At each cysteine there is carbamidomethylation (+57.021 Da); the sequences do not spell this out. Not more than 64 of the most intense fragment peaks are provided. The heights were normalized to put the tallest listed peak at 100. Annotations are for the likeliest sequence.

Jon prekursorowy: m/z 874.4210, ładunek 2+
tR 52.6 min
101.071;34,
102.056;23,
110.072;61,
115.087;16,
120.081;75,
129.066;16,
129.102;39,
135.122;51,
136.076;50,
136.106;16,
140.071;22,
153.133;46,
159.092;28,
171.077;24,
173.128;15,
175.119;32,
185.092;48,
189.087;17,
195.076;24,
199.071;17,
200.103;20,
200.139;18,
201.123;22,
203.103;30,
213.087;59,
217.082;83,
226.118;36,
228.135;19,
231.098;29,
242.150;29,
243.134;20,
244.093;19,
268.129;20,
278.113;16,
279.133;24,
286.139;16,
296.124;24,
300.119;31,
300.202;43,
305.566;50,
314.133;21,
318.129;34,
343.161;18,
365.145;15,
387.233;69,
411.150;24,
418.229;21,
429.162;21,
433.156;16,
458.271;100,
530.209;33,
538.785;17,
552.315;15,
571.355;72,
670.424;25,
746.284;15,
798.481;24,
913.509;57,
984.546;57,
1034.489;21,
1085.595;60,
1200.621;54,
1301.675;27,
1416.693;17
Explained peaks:
m/z 153.133: y(1)+ +K(+6)
m/z 300.202: y(2)+ +F
m/z 387.233: y(3)+ +S
m/z 458.271: y(4)+ +A
m/z 571.355: y(5)+ +I
m/z 670.424: y(6)+ +V
m/z 798.481: y(7)+ +Q
m/z 913.509: y(8)+ +D
m/z 984.546: y(9)+ +A
m/z 1085.595: y(10)+ +T
m/z 1200.621: y(11)+ +D
m/z 1301.675: y(12)+ +T
m/z 1416.693: y(13)+ +D
m/z 231.098: b(2)+ +ET
m/z 135.122: y(1)-H2O+
m/z 136.106: y(1)-NH3+
m/z 213.087: b(2)-H2O+
m/z 314.133: b(3)-H2O+
m/z 429.162: b(4)-H2O+
m/z 530.209: b(5)-H2O+
m/z 746.284: b(7)-H2O+
m/z 102.056: a(1)+
m/z 203.103: a(2)+
m/z 189.087: internal TD-CO
m/z 199.071: internal TD-H2O
m/z 200.139: internal QV-CO
m/z 217.082: internal TD
m/z 228.135: internal QV
m/z 244.093: internal DQ
m/z 300.119: internal TTD-H2O
m/z 318.129: internal TTD
m/z 343.161: internal DQV
m/z 433.156: internal TDTD
m/z 101.071: Imm-Q
m/z 120.081: Imm-F
Best hit: ETTDTDTADQVIASFK(+6) 99%
Molecular formula: C67[13C]6H116N18O31
Monoisotopic mass: 1746.8255 Da
Error: +1.1 ppm
Explained intensity: 63%
Bonds covered: 14 of 15
Protein: Alpha-actinin-4 (Actn4, P57780)
Position in protein: 839-854
Protein's organism: Mus musculus
Measured neutral mass: 1746.827 Da
Order taken from the database: E1-T2

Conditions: Organism(s): Mus musculus. Sample details: treatment: pulsed SILAC heavy lysine diet. enzyme=trypsin. Peptides were fragmented with HCD.